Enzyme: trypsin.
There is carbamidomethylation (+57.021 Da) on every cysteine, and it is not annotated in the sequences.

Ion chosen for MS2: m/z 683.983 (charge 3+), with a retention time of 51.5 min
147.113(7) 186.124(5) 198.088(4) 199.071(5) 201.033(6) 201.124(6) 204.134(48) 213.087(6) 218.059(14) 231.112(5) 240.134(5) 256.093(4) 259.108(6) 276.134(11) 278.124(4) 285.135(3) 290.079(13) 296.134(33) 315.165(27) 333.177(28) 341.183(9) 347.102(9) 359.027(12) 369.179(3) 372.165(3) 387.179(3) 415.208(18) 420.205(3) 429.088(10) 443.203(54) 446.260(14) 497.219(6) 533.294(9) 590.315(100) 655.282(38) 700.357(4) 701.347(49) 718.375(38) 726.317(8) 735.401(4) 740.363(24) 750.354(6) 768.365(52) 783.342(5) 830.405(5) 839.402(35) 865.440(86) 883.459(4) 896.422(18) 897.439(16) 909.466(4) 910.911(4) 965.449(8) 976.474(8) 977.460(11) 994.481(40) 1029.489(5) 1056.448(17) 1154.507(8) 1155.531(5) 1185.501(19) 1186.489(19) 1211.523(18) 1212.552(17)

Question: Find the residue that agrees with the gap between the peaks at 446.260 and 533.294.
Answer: The gap is 87.034, which matches serine (S), residue mass 87.032.

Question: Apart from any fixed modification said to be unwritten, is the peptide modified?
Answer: No modifications to list.

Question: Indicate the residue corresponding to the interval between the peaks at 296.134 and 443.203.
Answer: Taking the difference yields 147.069, in agreement with phenylalanine (F), residue mass 147.068.

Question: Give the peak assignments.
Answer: y1 (147.11), y2 (204.13), y3 (333.18), y4 (446.26), y5 (533.29), y6 (590.32), y7 (718.38), y8 (865.44), y9 (994.48), y10 (1154.51), y11 (1211.52), b3 (296.13), b4 (443.20), b6 (655.28), b7 (768.37), b8 (839.40), b8 2+ (420.21), b9 (896.42), b10 (1056.45), b11 (1185.50), y2-H2O (186.12), y3-H2O (315.17), y7-H2O (700.36), y7-NH3 (701.35), y9-H2O (976.47), y9-NH3 (977.46), b3-H2O (278.12), b7-H2O (750.35), a4 (415.21), int(SI) (201.12), int(PD) (213.09), int(GC) (218.06), int(FQ) (276.13), int(HF) (285.14), int(CE) (290.08), int(GCE) (347.10), int(SHF) (372.17)

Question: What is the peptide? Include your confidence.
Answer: ASHFPDIAGCEFQGSIEGK
Certainty: 99%

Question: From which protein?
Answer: Alanyl-transfer RNA synthetases family profile domain-containing protein (SMACR_01229, A0A8S8ZQ46), residues 396 to 414.

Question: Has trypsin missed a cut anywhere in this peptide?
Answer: No, none.

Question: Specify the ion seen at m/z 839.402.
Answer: m/z 839.402 = b8; the first 8 residues (ASHFPDIA), charge 1+.